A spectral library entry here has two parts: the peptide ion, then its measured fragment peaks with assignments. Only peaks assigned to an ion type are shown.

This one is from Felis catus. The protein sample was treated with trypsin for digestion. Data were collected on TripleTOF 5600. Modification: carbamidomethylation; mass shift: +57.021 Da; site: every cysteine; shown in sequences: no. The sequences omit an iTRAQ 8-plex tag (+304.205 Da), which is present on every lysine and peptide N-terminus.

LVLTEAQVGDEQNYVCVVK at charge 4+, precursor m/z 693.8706
136.075	23	Y immonium
305.211	18	cleaved tag
418.293	59	b1
451.313	100	y1
517.357	49	b2
550.393	37	y2
630.437	29	b3
649.451	11	y3
713.483	16	b4-18
809.484	17	y4
842.543	8	b5-18
860.529	19	b5
908.561	8	y5
931.584	10	b6
1158.696	7	b8
Assignment confidence: fairly high

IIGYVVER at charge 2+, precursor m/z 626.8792
112.087	2	R-17 immonium
136.075	11	Y immonium
158.091	4	y1-17
175.118	32	y1
287.136	6	y2-17
304.161	4	y2
305.210	14	cleaved tag
320.161	8	internal GYV
334.175	7	internal IGY
386.205	6	y3-17
390.298	9	a1
403.233	6	y3
418.295	43	b1
433.245	7	internal IGYV
485.272	2	y4-17
502.299	7	y4
503.385	2	a2
531.379	11	b2
588.399	12	b3
665.370	3	y5
705.364	2	y6-17
722.386	51	y6
723.466	5	a4
751.464	12	b4
818.432	2	y7-17
835.471	92	y7
850.540	13	b5
949.601	5	b6
1078.655	2	b7
1252.756	100	precursor
Assignment confidence: high

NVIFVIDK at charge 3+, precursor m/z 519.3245
213.160	1	internal VI
247.144	3	internal FV
305.213	6	cleaved tag
391.260	4	a1
419.254	100	b1
451.316	33	y1
490.327	34	a2
566.342	34	y2
614.377	2	b3-17
631.405	60	b3
679.421	17	y3
778.471	36	b4
877.541	4	b5
925.564	3	y5
Assignment confidence: high

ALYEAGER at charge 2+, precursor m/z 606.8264
136.076	12	Y immonium
175.118	16	y1
344.158	5	y3-17
348.248	4	a1
376.253	25	b1
414.215	4	y4-18
415.186	8	y4-17
432.217	15	y4
489.325	9	b2
544.223	4	y5-17
561.259	6	y5
652.387	7	b3
724.320	13	y6
781.432	7	b4
837.409	10	y7
852.475	4	b5
909.483	8	b6
1212.646	100	precursor
Assignment confidence: high